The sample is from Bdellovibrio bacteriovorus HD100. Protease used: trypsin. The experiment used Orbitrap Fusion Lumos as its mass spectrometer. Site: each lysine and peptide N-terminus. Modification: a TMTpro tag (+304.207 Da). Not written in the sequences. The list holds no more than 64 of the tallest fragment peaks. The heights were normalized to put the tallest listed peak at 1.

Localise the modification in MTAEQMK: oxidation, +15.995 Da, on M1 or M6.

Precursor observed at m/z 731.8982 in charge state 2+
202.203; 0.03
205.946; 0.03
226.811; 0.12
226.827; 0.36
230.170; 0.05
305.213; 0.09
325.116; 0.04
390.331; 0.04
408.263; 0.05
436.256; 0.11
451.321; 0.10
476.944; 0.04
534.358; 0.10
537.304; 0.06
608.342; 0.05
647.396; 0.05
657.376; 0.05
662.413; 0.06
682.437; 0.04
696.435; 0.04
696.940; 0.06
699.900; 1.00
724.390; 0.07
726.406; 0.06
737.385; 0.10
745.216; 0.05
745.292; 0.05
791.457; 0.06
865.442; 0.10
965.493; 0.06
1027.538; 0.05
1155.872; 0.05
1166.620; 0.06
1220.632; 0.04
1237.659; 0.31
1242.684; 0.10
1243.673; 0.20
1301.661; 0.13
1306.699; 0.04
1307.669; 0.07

Assigned site M6: MTAEQM[Oxidation]K. A fit to b1 at 436.256, b4 at 737.385 and b5 at 865.442 is obtained with M6 and not with M1.

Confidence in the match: confident
Matched peaks:
- 305.213: tag ion
- 408.263: a1
- 436.256: b1
- 451.321: y1
- 534.358: y2-CH4SO
- 537.304: b2
- 608.342: b3
- 662.413: y3-CH4SO
- 699.900: prec-CH4SO²⁺
- 737.385: b4
- 791.457: y4-CH4SO
- 865.442: b5
- 1027.538: y6